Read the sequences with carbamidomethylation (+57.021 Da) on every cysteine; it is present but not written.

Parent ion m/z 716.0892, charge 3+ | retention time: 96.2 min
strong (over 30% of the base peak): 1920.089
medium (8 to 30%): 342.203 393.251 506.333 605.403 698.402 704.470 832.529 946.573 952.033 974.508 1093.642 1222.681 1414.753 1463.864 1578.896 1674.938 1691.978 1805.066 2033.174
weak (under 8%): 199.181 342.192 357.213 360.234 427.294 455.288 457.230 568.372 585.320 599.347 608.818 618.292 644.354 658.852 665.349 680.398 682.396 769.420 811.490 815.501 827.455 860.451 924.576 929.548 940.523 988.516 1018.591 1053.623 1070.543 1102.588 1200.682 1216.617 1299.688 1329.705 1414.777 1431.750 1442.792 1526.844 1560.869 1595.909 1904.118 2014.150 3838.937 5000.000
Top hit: LIDLLDKLEFNQVVIFVK (fair) or LLDLLDKLEFNQVVIFVK (speculative)
The sequence fits with Ile and with Leu.
Precursor neutral mass: 2145.246 Da
Marked peaks for the first candidate: 199.181 [a2], 342.203 [b3], 357.213 [int LDK], 393.251 [y3], 427.294 [a4], 455.288 [b4], 457.230 [int DLLD], 506.333 [y4], 568.372 [b5], 605.403 [y5], 704.470 [y6], 811.490 [b7], 815.501 [y7-NH3], 832.529 [y7], 924.576 [b8], 929.548 [y8-NH3], 946.573 [y8], 952.033 [y16-NH3²⁺], 1053.623 [b9], 1093.642 [y9], 1200.682 [b10], 1222.681 [y10], 1442.792 [b12], 1463.864 [y12], 1560.869 [y13-H2O], 1578.896 [y13], 1674.938 [y14-NH3], 1691.978 [y14], 1805.066 [y15], 1920.089 [y16], 2033.174 [y17]

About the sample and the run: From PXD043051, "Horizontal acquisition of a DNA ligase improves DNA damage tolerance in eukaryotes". Derived from Adineta vaga. Sample details: material: whole animal soluble protein extract. Digestion enzyme: trypsin. Instrument for these spectra: timsTOF Pro.